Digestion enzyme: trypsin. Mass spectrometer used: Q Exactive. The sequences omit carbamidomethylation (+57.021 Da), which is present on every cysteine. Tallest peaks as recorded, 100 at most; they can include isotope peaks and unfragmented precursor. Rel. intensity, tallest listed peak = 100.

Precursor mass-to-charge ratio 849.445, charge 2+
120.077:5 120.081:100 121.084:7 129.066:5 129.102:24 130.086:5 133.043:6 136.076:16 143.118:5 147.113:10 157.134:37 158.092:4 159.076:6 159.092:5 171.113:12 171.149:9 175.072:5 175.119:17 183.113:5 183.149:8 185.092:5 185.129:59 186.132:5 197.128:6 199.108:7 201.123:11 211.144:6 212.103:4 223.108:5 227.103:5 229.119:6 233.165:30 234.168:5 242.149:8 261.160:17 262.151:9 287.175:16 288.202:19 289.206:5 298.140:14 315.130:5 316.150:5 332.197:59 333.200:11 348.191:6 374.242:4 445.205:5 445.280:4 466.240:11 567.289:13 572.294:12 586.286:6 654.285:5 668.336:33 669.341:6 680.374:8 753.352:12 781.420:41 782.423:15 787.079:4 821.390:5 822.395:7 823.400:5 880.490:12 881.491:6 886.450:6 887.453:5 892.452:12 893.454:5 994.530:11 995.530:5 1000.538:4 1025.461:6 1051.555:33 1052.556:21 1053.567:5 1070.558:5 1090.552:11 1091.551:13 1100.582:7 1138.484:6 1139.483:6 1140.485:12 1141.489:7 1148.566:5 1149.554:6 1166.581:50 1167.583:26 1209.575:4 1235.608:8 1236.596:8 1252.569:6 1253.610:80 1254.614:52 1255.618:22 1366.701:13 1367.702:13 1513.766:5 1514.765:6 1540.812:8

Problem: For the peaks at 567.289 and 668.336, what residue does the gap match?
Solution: They sit 101.047 apart, and that matches threonine (T) (residue mass 101.048).

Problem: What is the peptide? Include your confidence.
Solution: AIFLSDGNVLTTGFSR
How sure: confident
Also possible: n/a

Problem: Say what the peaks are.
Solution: Imm-F (120.081); Imm-F M+1 (121.084); a2 (157.134); y1-NH3 (158.092); int. TG (159.076); y1 (175.119); int. LS-H2O (183.113); b2 (185.129); b2 M+1 (186.132); int. LS (201.123); int. IF-CO (233.165); int. IF-CO M+1 (234.168); int. IF (261.160); y2 (262.151); int. LSD-H2O (298.140); int. LSD (316.150); b3 (332.197); b3 M+1 (333.200); int. FLS (348.191); int. IFL (374.242); b4 (445.280); y4 (466.240); y5 (567.289); y6 (668.336); y6 M+1 (669.341); y7 (781.420); y7 M+1 (782.423); y8 (880.490); y8 M+1 (881.491); y9 (994.530); y9 M+1 (995.530); y10 (1051.555); y10 M+1 (1052.556); y10 M+2 (1053.567); y11-H2O (1148.566); y11-NH3 (1149.554); y11 (1166.581); y11 M+1 (1167.583); y12-H2O (1235.608); y12-NH3 (1236.596); y12 (1253.610); y12 M+1 (1254.614); y12 M+2 (1255.618); y13 (1366.701); y13 M+1 (1367.702); y14 (1513.766); y14 M+1 (1514.765)

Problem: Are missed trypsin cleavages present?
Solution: None.

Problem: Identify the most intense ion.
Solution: That peak, m/z 120.081, is Imm-F: the immonium ion of phenylalanine.

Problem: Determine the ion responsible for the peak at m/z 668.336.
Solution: Assignment for m/z 668.336: y6, i.e. the last 6 residues (TTGFSR), charge 1+.